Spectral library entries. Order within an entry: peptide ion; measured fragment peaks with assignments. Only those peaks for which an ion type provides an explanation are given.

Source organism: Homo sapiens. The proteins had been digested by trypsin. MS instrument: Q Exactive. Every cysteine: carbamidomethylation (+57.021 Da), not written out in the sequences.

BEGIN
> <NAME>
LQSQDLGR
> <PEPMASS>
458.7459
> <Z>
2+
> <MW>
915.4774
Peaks
112.087 → 4 [imm. R-17]
158.092 → 13 [y1-17]
175.119 → 28 [y1]
225.123 → 21 [b2-17]
232.140 → 15 [y2]
242.150 → 21 [b2]
328.198 → 3 [y3-17]
345.224 → 44 [y3]
393.199 → 17 [y7-18^2+]
571.280 → 5 [y5-17]
588.311 → 8 [y5]
658.315 → 3 [y6-17]
675.341 → 100 [y6]
785.388 → 3 [y7-18]
786.374 → 19 [y7-17]
803.400 → 8 [y7]
END
Confidence in the match: confident

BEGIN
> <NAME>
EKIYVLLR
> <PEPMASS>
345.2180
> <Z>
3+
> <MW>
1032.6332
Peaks
102.055 → 3 [a1]
112.087 → 5 [imm. R-17]
136.075 → 94 [imm. Y]
158.092 → 14 [y1-17]
175.119 → 94 [y1]
185.165 → 7 [internal VL-28]
199.180 → 17 [internal LL-28]
201.147 → 4 [y3^2+]
213.159 → 3 [internal VL]
227.175 → 5 [internal LL]
240.134 → 23 [b2-18]
258.145 → 13 [b2]
271.176 → 19 [y2-17]
277.154 → 6 [internal IY]
288.202 → 80 [y2]
353.218 → 27 [b3-18]
371.229 → 8 [b3]
384.260 → 5 [y3-17]
401.286 → 100 [y3]
405.249 → 6 [internal KIY]
500.355 → 13 [y4]
506.298 → 3 [a4]
516.280 → 16 [b4-18]
534.292 → 9 [b4]
615.349 → 4 [b5-18]
END
Confidence in the match: confident

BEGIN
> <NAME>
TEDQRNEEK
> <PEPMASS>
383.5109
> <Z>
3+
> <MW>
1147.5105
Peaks
102.055 → 68 [imm. E]
130.085 → 100 [y1-17]
147.113 → 82 [y1]
203.103 → 87 [y3^2+]
213.087 → 15 [b2-18]
231.097 → 23 [b2]
258.148 → 58 [y2-18]
276.155 → 28 [y2]
393.197 → 17 [y6-18^2+]
393.692 → 26 [y6-17^2+]
402.203 → 66 [y6^2+]
459.716 → 40 [y7^2+]
514.235 → 7 [internal DQRN]
515.231 → 19 [y8-18^2+]
524.237 → 35 [y8^2+]
528.251 → 20 [internal QRNE]
744.329 → 7 [b6]
END
Confidence in the match: confident